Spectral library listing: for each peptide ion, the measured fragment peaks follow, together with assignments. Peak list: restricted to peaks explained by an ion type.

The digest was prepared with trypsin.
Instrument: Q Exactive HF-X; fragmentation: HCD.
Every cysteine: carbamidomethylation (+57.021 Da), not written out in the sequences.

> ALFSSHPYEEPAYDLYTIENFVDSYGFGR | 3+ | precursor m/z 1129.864
120.08 | 1322 = Imm-F
136.08 | 4277 = Imm-Y
175.12 | 930 = y1
187.15 | 937 = internal-TI-28
215.14 | 1111 = internal-TI
232.14 | 4023 = y2
379.21 | 1686 = y3
436.24 | 5034 = y4
447.19 | 6592 = internal-PAYD
560.28 | 853 = internal-PAYDL
599.30 | 1990 = y5
643.33 | 1766 = b6
665.32 | 1411 = b12^2+
686.33 | 4832 = y6
746.85 | 916 = b13^2+
747.36 | 1038 = b13^2+ isotope
801.36 | 5488 = y7
804.36 | 4448 = b14^2+
860.90 | 1481 = b15^2+
861.41 | 2150 = b15^2+ isotope
900.43 | 5234 = y8
983.96 | 947 = b17-18^2+
984.46 | 1354 = b17-18^2+ isotope
1032.50 | 1178 = b9
1047.51 | 3010 = y9
1161.54 | 10000 = b10
1244.58 | 910 = b21^2+
1273.57 | 1538 = y11-17
1290.59 | 6060 = y11
1329.63 | 1830 = b12
1403.67 | 1820 = y12
1404.68 | 2009 = y12 isotope
1492.68 | 829 = b13
1504.72 | 2371 = y13
1607.73 | 1615 = b14
1720.81 | 1040 = b15
Match probability: 0.90